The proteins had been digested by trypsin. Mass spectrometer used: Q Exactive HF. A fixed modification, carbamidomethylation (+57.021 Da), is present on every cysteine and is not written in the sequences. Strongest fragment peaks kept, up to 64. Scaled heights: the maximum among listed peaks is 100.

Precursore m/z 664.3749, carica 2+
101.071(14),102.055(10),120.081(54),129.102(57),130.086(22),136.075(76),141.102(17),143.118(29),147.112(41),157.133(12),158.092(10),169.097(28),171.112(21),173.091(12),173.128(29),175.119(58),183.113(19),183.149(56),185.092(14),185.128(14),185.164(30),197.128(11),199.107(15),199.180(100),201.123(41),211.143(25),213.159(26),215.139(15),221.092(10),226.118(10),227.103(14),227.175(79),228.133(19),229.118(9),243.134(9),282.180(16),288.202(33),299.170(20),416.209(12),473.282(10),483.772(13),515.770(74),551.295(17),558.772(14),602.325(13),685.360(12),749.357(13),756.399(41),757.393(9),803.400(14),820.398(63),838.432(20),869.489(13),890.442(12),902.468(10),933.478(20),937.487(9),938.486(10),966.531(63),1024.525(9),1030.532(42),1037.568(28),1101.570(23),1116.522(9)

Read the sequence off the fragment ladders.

For the precursor at m/z 664.3749 in charge state 2+, the neutral mass is 1326.735 Da.

y series, reading in from the C-terminus, initial value water plus a proton (19.018):
y1 175.119: +156.101 = R
y2 288.202: +113.083 = L/I
y4 473.282: +185.080 = possibly A + N, or G + Q
y5 602.325: +129.043 = E
y6 749.357: +147.032 = M(+15.99)
y7 820.398: +71.041 = A
y8 933.478: +113.080 = L/I
y9 1030.532: +97.054 = P
y10 1101.570: +71.038 = A
Delta (MH+ - last y): 226.17 = perhaps L/I + L/I

The steps fix <gap 226.17>APLAM(ox)E<gap 185.080>LR, where a mass stands for residues that they leave open. Each L may be isoleucine.

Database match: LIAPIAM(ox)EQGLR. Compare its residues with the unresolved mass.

226.17 = LI (calculated 226.168)
185.080 = QG (calculated 185.080)
Its calculated mass is 1326.733 Da, and the precursor gives 1326.735.

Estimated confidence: confident
Labelled peaks: a2 (199.180), b2 (227.175), y9++ (515.770), y9-CH4SO (966.531), y7 (820.398), y1 (175.119), y9 (1030.532), y7-CH4SO (756.399), y2 (288.202), y10-CH4SO (1037.568), y10 (1101.570), y8 (933.478), internal QGL (299.170), y10++ (551.295), internal IAP (282.180), Imm-Q (101.071), y9-CH4SO++ (483.772), y5 (602.325), y6 (749.357), y6-CH4SO (685.360), Imm-E (102.055), y1-NH3 (158.092), y4 (473.282)